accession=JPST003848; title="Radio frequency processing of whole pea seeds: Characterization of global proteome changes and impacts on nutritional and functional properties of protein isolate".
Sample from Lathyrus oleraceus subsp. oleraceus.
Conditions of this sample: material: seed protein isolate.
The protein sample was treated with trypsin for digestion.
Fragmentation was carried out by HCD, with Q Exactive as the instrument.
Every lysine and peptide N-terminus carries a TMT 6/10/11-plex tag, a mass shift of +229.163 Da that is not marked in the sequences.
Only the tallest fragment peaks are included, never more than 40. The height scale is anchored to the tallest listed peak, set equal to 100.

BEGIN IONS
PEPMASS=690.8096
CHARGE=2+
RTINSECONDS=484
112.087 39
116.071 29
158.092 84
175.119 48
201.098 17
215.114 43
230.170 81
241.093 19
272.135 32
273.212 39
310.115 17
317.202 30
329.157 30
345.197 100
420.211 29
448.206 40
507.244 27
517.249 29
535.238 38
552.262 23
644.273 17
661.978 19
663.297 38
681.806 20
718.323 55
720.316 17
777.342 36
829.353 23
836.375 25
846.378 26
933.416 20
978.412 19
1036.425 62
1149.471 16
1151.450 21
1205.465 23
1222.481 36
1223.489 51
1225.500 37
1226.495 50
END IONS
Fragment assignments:
* 175.12 = y1
* 517.25 = y7
* 718.32 = y10
* 846.38 = y11
* 933.42 = y12
* 1036.43 = y13
* 345.20 = b1
* 448.21 = b2
* 535.24 = b3
* 663.30 = b4
* 720.32 = b5
* 777.34 = b6
* 978.41 = b9
* 1149.47 = b12
* 158.09 = y1-NH3
* 215.11 = y2-NH3
* 272.14 = y3-NH3
* 329.16 = y4-NH3
* 644.27 = y9-NH3
* 829.35 = y11-NH3
* 317.20 = a1
* 420.21 = a2
* 507.24 = a3
* 681.81 = prec-H2O 2+
* 112.09 = R-NH3 immonium
* 230.17 = tag ion
Shortlist:
1. DCSQGGSGGGGGGR: confident, 99%
Modifications: only the fixed ones; Calculated monoisotopic mass: 1379.6051 Da; Error: -0.3 ppm; Share of listed intensity explained: 71%; Cleavages seen: 10 of 13; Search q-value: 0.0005; Observed mass: 1379.605 Da; Stretches of unproven order: none